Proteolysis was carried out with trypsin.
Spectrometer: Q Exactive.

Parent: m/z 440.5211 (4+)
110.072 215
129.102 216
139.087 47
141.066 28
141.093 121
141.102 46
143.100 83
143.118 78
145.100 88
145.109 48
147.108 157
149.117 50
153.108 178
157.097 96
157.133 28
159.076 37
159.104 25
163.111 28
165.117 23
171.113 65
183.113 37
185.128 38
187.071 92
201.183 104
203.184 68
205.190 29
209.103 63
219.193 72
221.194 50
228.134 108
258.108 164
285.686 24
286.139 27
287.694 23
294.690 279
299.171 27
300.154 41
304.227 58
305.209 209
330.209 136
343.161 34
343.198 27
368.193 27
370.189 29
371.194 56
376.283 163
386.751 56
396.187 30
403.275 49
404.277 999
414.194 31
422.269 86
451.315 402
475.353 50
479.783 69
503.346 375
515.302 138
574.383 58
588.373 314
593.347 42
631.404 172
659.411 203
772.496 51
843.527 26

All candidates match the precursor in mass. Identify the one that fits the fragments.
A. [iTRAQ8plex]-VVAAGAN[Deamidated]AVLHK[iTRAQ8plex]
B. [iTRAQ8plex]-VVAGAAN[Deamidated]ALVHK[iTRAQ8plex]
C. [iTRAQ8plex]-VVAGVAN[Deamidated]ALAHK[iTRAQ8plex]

It is C, [iTRAQ8plex]-VVAGVAN[Deamidated]ALAHK[iTRAQ8plex]. Matched b and y ions stand at 7 for A, 8 for B and 16 for C.

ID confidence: 99%
Fragment annotation: immonium H 110.072; int GV-CO 129.102; int VA-CO 143.118; int GV 157.097; int AL-CO 157.133; int AN[Deamidated]-CO 159.076; int VA 171.113; int AL 185.128; int AN[Deamidated] 187.071; int AH 209.103; int VAG 228.134; int AN[Deamidated]A 258.108; int VAN[Deamidated] 286.139; y2 2+ 294.690; int AGVA 299.171; int N[Deamidated]AL 300.154; intact tag 305.209; y3 2+ 330.209; int GVAN[Deamidated] 343.161; a1 376.283; y4 2+ 386.751; b1 404.277; y5 2+ 422.269; y1 451.315; a2 475.353; y6 2+ 479.783; b2 503.346; y7 2+ 515.302; b3 574.383; y2 588.373; y9 2+ 593.347; b4 631.404; y3 659.411; y4 772.496; y5 843.527